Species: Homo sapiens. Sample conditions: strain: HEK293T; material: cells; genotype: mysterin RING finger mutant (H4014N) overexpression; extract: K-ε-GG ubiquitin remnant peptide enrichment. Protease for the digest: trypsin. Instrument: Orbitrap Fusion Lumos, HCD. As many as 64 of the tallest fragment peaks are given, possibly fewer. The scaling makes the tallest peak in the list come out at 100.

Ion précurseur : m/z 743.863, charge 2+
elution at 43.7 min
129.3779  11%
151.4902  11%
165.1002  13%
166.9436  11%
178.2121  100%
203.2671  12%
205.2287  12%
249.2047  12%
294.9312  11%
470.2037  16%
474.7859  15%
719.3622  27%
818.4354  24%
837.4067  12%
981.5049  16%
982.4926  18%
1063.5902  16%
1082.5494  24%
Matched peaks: 719.3622 (y5), 818.4354 (y6), 981.5049 (y7), 1082.5494 (y8)
Peptide: EFQTYVK[GG]SQDK (prob. 0.65) / EFQTYVKSQDK[GG] (prob. 0.20)
Localization is not certain.
Protein match: AP-3 complex subunit beta-1 (AP3B1, O00203) | Position in protein: 408-418 | Species: Homo sapiens | Precursor neutral mass: 1485.711 Da